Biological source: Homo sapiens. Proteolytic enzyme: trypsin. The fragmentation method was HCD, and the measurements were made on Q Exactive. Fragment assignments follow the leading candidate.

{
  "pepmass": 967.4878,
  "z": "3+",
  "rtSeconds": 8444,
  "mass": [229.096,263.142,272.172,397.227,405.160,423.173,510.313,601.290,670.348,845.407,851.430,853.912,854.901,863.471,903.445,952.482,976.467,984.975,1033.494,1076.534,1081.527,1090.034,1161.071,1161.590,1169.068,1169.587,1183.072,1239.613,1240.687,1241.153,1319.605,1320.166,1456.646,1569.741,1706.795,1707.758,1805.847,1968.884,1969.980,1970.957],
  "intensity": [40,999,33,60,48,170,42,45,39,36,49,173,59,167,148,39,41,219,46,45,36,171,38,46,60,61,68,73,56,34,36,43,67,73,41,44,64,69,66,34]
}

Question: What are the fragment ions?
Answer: y2+ +PF at 263.142 | y3+ +C[Carbamidomethyl] at 423.173 | b7+ at 851.430 | b8+ +T at 952.482 | b12+ at 1456.646 | b13+ +I at 1569.741 | b14+ +H at 1706.795 | b14++ at 853.912 | b15+ +V at 1805.847 | b15++ at 903.445 | b16++ +Y at 984.975 | b17++ +P at 1033.494 | b18++ +I at 1090.034 | b19++ +W at 1183.072 | b20++ +L at 1239.613 | y3-H2O+ at 405.160 | b9-H2O+ at 1081.527 | b14-NH3++ at 845.407 | b16-NH3++ at 976.467

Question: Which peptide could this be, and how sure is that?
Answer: {"C[Carbamidomethyl]LQQALHTFQNDIHVYPIWLC[Carbamidomethyl]PF": "high"}

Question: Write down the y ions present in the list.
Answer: y2 and y3.

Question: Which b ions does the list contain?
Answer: b7, b8, b12, b13, b14, b15, b16, b17, b18, b19 and b20.

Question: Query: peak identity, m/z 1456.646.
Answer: The peak at m/z 1456.646 comes from b12+, that is, the first 12 residues (CLQQALHTFQND), charge 1+.

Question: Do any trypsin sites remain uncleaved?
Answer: Count: 0.